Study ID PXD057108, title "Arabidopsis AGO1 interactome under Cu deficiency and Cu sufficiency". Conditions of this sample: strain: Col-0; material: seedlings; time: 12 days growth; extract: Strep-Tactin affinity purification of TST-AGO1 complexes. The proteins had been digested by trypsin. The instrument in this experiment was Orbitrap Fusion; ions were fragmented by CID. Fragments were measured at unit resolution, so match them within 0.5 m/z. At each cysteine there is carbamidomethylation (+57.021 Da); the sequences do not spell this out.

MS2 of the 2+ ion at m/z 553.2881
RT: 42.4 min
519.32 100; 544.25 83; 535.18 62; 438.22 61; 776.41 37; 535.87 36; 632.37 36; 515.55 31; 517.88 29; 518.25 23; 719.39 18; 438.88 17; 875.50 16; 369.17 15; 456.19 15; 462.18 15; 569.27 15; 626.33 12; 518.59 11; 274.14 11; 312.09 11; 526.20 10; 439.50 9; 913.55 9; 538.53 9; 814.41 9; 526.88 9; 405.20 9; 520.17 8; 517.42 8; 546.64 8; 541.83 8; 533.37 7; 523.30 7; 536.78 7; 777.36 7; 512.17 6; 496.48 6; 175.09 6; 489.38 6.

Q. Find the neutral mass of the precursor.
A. It is 1104.562 Da, since (m/z − 1.00728) × 2 gives that value.

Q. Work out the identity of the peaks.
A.
m/z 175.09: y1
m/z 274.14: y2
m/z 312.09: b3-H2O
m/z 369.17: b4-H2O
m/z 405.20: y3
m/z 438.22: y9++
m/z 456.19: b5-H2O
m/z 462.18: y4
m/z 519.32: y5
m/z 520.17: y5 iso1
m/z 544.25: parent-H2O++
m/z 569.27: b6-H2O
m/z 626.33: b7-H2O
m/z 632.37: y6
m/z 719.39: y7
m/z 776.41: y8
m/z 777.36: y8 iso1
m/z 814.41: b9-H2O
m/z 875.50: y9

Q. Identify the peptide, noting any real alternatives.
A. ETVGSLGGMVR [99%]

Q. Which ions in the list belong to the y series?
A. y1, y2, y3, y4, y5, y6, y7, y8 and y9.

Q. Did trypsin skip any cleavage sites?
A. None.

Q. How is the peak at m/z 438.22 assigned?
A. m/z 438.22 is assigned as y9++, that is, the last 9 residues (VGSLGGMVR), charge 2+.